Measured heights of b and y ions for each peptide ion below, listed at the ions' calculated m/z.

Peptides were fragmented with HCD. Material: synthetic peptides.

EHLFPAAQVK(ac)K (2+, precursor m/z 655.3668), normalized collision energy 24
BEGIN PEAKS
- mz 147.113 intens 3 <y1>
- mz 267.109 intens 40 <b2>
- mz 317.218 intens 6 <y2>
- mz 380.193 intens 50 <b3>
- mz 392.240 intens 1 <y7^2>
- mz 416.287 intens 4 <y3>
- mz 527.261 intens 29 <b4>
- mz 544.345 intens 3 <y4>
- mz 590.846 intens 11 <y10^2>
- mz 615.382 intens 4 <y5>
- mz 686.420 intens 3 <y6>
- mz 766.388 intens 1 <b7>
- mz 783.472 intens 100 <y7>
- mz 894.447 intens 2 <b8>
- mz 930.541 intens 49 <y8>
- mz 993.515 intens 4 <b9>
- mz 1043.625 intens 38 <y9>
- mz 1163.621 intens 4 <b10>
END PEAKS

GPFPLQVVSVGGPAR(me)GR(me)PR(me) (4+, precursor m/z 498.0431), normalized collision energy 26
BEGIN PEAKS
- mz 155.081 intens 24 <b2>
- mz 302.150 intens 10 <b3>
- mz 384.563 intens 2 <y11^3>
- mz 417.586 intens 3 <y12^3>
- mz 450.609 intens 2 <y13^3>
- mz 454.780 intens 2 <y8^2>
- mz 483.291 intens 9 <y9^2>
- mz 493.295 intens 4 <y14^3>
- mz 512.287 intens 1 <b5>
- mz 530.990 intens 5 <y15^3>
- mz 532.825 intens 5 <y10^2>
- mz 563.341 intens 100 <y16^3>
- mz 576.341 intens 27 <y11^2>
- mz 612.364 intens 39 <y17^3>
- mz 625.876 intens 20 <y12^2>
- mz 640.345 intens 2 <b6>
- mz 675.410 intens 17 <y13^2>
- mz 739.439 intens 21 <y14^2>
- mz 795.981 intens 5 <y15^2>
END PEAKS

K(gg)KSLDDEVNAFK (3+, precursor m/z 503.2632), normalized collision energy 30
BEGIN PEAKS
- mz 147.113 intens 25 <y1>
- mz 183.113 intens 4 <y3^2>
- mz 186.124 intens 2 <b2^2>
- mz 240.134 intens 4 <y4^2>
- mz 289.668 intens 10 <y5^2>
- mz 294.181 intens 30 <y2>
- mz 343.695 intens 10 <b5^2>
- mz 365.218 intens 24 <y3>
- mz 371.240 intens 6 <b2>
- mz 401.209 intens 11 <b6^2>
- mz 411.703 intens 5 <y7^2>
- mz 458.272 intens 2 <b3>
- mz 465.730 intens 10 <b7^2>
- mz 479.261 intens 100 <y4>
- mz 515.264 intens 5 <b8^2>
- mz 571.356 intens 6 <b4>
- mz 578.330 intens 87 <y5>
- mz 607.804 intens 4 <b10^2>
- mz 633.322 intens 55 <y11^2>
- mz 686.383 intens 10 <b5>
- mz 707.372 intens 29 <y6>
- mz 801.410 intens 13 <b6>
- mz 822.399 intens 34 <y7>
- mz 930.453 intens 21 <b7>
- mz 937.426 intens 19 <y8>
- mz 1029.521 intens 3 <b8>
- mz 1137.542 intens 12 <y10>
- mz 1265.637 intens 3 <y11>
END PEAKS

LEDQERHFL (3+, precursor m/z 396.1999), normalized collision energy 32
BEGIN PEAKS
- mz 132.102 intens 31 <y1>
- mz 243.134 intens 23 <b2>
- mz 279.170 intens 100 <y2>
- mz 286.669 intens 5 <y4^2>
- mz 358.161 intens 5 <b3>
- mz 415.219 intens 36 <y6^2>
- mz 416.229 intens 12 <y3>
- mz 454.715 intens 3 <b7^2>
- mz 472.733 intens 53 <y7^2>
- mz 486.219 intens 8 <b4>
- mz 528.249 intens 67 <b8^2>
- mz 537.254 intens 59 <y8^2>
- mz 572.330 intens 60 <y4>
- mz 615.262 intens 11 <b5>
- mz 701.373 intens 76 <y5>
- mz 771.363 intens 17 <b6>
- mz 829.432 intens 44 <y6>
- mz 908.422 intens 4 <b7>
- mz 944.458 intens 28 <y7>
END PEAKS

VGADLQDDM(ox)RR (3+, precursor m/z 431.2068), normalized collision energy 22
BEGIN PEAKS
- mz 157.097 intens 7 <b2>
- mz 239.631 intens 2 <y3^2>
- mz 418.688 intens 1 <y6^2>
- mz 475.230 intens 6 <y7^2>
- mz 532.743 intens 9 <y8^2>
- mz 568.262 intens 27 <y9^2>
- mz 596.772 intens 100 <y10^2>
END PEAKS

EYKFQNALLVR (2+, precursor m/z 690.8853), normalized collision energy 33
BEGIN PEAKS
- mz 175.119 intens 38 <y1>
- mz 274.187 intens 15 <y2>
- mz 293.113 intens 6 <b2>
- mz 387.271 intens 20 <y3>
- mz 421.208 intens 5 <b3>
- mz 500.355 intens 16 <y4>
- mz 544.832 intens 59 <y9^2>
- mz 568.277 intens 14 <b4>
- mz 571.393 intens 21 <y5>
- mz 626.364 intens 9 <y10^2>
- mz 685.436 intens 44 <y6>
- mz 696.335 intens 2 <b5>
- mz 813.494 intens 66 <y7>
- mz 960.562 intens 100 <y8>
- mz 1088.657 intens 16 <y9>
END PEAKS

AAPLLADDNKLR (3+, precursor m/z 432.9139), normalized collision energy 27
BEGIN PEAKS
- mz 143.081 intens 20 <b2>
- mz 175.119 intens 6 <y1>
- mz 265.674 intens 37 <y4^2>
- mz 288.203 intens 13 <y2>
- mz 323.188 intens 15 <y5^2>
- mz 380.701 intens 9 <y6^2>
- mz 416.220 intens 35 <y7^2>
- mz 416.298 intens 6 <y3>
- mz 472.762 intens 100 <y8^2>
- mz 529.304 intens 54 <y9^2>
- mz 577.830 intens 57 <y10^2>
- mz 645.368 intens 7 <y5>
- mz 760.395 intens 17 <y6>
- mz 831.432 intens 30 <y7>
- mz 944.516 intens 22 <y8>
- mz 1057.600 intens 4 <y9>
END PEAKS

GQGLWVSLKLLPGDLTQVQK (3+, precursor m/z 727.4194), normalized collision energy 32
BEGIN PEAKS
- mz 147.113 intens 6 <y1>
- mz 186.087 intens 22 <b2>
- mz 243.109 intens 30 <b3>
- mz 275.171 intens 5 <y2>
- mz 356.193 intens 7 <b4>
- mz 374.240 intens 7 <y3>
- mz 493.269 intens 43 <y9^2>
- mz 502.298 intens 4 <y4>
- mz 541.821 intens 2 <b10^2>
- mz 542.272 intens 5 <b5>
- mz 549.811 intens 2 <y10^2>
- mz 598.364 intens 1 <b11^2>
- mz 603.346 intens 8 <y5>
- mz 641.341 intens 5 <b6>
- mz 670.401 intens 4 <y12^2>
- mz 716.430 intens 8 <y6>
- mz 726.943 intens 2 <y13^2>
- mz 728.373 intens 9 <b7>
- mz 770.459 intens 7 <y14^2>
- mz 819.993 intens 10 <y15^2>
- mz 831.457 intens 6 <y7>
- mz 888.479 intens 13 <y8>
- mz 913.033 intens 15 <y16^2>
- mz 969.552 intens 6 <b9>
- mz 985.531 intens 100 <y9>
- mz 998.086 intens 13 <y18^2>
- mz 1082.636 intens 12 <b10>
- mz 1098.615 intens 12 <y10>
- mz 1195.720 intens 8 <b11>
- mz 1211.699 intens 8 <y11>
- mz 1339.794 intens 2 <y12>
END PEAKS

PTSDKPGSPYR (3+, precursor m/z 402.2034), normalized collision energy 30
BEGIN PEAKS
- mz 175.119 intens 9 <y1>
- mz 199.108 intens 6 <b2>
- mz 218.121 intens 3 <y3^2>
- mz 313.661 intens 1 <b6^2>
- mz 338.182 intens 2 <y2>
- mz 338.674 intens 12 <y6^2>
- mz 401.167 intens 4 <b4>
- mz 402.722 intens 9 <y7^2>
- mz 435.235 intens 14 <y3>
- mz 503.751 intens 9 <y9^2>
- mz 522.267 intens 6 <y4>
- mz 529.262 intens 3 <b5>
- mz 554.275 intens 27 <y10^2>
- mz 579.289 intens 22 <y5>
- mz 676.341 intens 100 <y6>
- mz 804.436 intens 5 <y7>
- mz 919.463 intens 3 <y8>
END PEAKS